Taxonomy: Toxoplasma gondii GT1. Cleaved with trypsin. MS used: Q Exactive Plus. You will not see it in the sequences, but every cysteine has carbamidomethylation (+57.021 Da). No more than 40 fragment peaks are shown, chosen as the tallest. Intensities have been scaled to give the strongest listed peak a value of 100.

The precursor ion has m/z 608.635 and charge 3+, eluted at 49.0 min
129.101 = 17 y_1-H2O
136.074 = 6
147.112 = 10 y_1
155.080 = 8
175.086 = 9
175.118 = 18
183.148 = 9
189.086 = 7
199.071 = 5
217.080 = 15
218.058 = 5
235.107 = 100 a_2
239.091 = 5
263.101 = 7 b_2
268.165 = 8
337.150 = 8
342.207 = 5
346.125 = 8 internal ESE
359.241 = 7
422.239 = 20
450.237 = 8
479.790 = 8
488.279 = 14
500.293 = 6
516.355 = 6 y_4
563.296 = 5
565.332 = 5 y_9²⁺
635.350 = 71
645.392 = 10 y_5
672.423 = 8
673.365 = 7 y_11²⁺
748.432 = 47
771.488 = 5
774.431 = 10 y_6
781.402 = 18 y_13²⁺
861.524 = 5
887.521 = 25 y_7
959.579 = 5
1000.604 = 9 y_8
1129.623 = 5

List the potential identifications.
DFSESEEILEELQKK - 99%

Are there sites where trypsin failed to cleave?
Count: 1. Location: after K14.